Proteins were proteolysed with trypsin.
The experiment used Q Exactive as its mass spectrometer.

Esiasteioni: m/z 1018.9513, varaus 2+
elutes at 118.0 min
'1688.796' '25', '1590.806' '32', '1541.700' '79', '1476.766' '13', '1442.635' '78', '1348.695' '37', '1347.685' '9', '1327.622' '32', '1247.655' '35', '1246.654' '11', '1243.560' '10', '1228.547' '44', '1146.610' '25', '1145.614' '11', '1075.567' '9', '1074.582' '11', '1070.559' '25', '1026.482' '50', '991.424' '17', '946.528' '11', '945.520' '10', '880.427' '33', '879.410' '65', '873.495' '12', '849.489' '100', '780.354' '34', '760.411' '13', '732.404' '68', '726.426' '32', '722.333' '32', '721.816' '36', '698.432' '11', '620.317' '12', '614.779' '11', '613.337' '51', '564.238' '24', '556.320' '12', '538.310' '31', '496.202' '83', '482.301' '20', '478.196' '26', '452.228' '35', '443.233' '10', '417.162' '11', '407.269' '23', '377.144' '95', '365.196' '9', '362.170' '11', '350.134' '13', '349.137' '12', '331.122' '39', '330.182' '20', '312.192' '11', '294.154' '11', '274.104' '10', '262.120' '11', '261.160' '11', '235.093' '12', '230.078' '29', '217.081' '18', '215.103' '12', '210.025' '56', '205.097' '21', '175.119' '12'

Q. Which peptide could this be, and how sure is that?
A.
1. VGHASPAC(cam)VFSDVDVFGGDT (99%)

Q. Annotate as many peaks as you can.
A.
377.144  int. FGGD
496.202  y5
1541.700  b15
1442.635  b14
879.410  b9
1026.482  b10
1228.547  b12
331.122  y4-H2O
721.816  b14²⁺
452.228  b5
780.354  b8
1327.622  b13
230.078  int. GGD
478.196  y5-H2O
1688.796  b16
205.097  int. FG
217.081  y2-H2O
350.134  int. FSD
349.137  y4
235.093  y2
620.317  b7
215.103  int. DV
614.779  b12²⁺
262.120  int. FGG
362.170  int. DVF
417.162  int. SDVD
294.154  b3
274.104  y3-H2O
365.196  b4
Probable second peptide in the scan: LFSVNQTTAENVPELFAR, charge 2, m/z 1018.53; its peaks: y1 175.119, b2 261.160, y6 732.404, y8 945.520, y11 1246.654, y12 1347.685